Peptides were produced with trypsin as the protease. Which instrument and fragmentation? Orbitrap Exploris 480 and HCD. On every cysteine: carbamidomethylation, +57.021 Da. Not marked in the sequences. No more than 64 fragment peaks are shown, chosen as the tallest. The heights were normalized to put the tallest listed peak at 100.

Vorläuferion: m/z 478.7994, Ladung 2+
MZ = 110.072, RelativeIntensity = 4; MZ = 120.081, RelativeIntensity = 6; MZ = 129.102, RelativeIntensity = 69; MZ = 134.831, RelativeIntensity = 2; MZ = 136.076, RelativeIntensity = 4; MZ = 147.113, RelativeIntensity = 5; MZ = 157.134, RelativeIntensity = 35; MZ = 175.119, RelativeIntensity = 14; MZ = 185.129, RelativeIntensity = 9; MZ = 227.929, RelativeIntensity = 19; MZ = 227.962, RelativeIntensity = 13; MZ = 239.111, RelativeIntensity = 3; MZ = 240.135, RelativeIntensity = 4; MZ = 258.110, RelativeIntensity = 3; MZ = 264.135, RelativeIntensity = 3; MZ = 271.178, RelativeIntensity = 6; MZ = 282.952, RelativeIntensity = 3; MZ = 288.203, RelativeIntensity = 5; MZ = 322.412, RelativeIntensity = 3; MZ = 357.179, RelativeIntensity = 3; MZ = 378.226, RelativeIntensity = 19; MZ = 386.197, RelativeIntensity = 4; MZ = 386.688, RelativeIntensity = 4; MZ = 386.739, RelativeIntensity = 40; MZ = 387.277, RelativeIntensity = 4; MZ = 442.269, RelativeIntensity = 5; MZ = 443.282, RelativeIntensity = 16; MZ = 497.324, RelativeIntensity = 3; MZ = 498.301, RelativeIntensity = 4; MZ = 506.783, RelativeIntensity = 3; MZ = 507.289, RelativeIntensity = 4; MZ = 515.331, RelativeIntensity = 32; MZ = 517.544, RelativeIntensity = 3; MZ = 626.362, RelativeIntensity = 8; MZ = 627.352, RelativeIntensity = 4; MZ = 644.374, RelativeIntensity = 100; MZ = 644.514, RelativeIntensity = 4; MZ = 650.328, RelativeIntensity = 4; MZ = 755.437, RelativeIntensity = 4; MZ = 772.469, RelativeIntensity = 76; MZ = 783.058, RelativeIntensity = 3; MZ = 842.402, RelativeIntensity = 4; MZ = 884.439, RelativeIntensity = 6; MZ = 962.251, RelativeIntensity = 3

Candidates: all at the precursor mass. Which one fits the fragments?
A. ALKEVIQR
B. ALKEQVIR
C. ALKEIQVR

It is B, ALKEQVIR. Ion types: b and y; matched: 8 for A, 10 for B and 8 for C.

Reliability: very high
Labelled peaks: a2 = 157.134, y1 = 175.119, b2 = 185.129, int(EQ) = 258.110, y2-NH3 = 271.178, y2 = 288.203, int(EQV) = 357.179, y6-NH3²⁺ = 378.226, y6²⁺ = 386.739, y3 = 387.277, b4 = 442.269, y7²⁺ = 443.282, y4-H2O = 497.324, y4-NH3 = 498.301, y4 = 515.331, y5-H2O = 626.362, y5-NH3 = 627.352, y5 = 644.374, y6-NH3 = 755.437, y6 = 772.469